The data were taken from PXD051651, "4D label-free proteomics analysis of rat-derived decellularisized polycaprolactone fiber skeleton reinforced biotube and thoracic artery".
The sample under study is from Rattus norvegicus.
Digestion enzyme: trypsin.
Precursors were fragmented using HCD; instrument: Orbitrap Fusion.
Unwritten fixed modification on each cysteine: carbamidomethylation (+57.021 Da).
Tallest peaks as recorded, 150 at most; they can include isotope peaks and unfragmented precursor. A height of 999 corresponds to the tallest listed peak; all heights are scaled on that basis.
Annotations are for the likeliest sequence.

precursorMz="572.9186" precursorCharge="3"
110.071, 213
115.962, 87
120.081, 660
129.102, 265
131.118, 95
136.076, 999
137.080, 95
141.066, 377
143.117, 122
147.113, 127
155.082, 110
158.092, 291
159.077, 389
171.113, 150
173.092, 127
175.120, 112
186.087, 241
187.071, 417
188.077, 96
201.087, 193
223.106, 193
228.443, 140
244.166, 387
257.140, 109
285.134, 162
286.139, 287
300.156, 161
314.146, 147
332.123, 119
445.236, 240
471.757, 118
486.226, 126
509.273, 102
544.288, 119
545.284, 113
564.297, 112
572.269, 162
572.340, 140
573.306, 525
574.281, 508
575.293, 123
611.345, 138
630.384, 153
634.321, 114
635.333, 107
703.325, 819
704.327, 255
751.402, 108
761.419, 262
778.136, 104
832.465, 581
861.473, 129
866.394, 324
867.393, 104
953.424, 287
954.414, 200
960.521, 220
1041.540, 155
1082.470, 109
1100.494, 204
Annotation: y1 = 147.113; y2 = 244.166; y4 = 445.236; y6 = 703.325; y7 = 866.394; y8 = 953.424; y9 = 1100.494; b2 = 187.071; b3 = 286.139; b5 = 486.226; y1-H2O = 129.102; y9-H2O = 1082.470; a2 = 159.077; internal-VA-CO = 143.117; internal-VA = 171.113; internal-AE-CO = 173.092; internal-AE = 201.087; internal-EVA = 300.156; imm. F = 120.081; imm. Y = 136.076; imm. Y isotope = 137.080; b2 isotope = 188.077; y6 isotope = 704.327; y7 isotope = 867.393
Suggested sequence: GEVAEMFSYEESNPK 0.99
Mods: none
Chemical formula: C74H109N17O28S
Precursor mass error: -0.5 ppm
Share of listed intensity explained: 51%
Bond coverage: 10 of 14
Protein: Histocompatibility 13 (Predicted), isoform CRA_d (Hm13, A6KHP9)
Position in protein: 338-352
Order taken from the database: G1-E2, A4-E5, S12-N13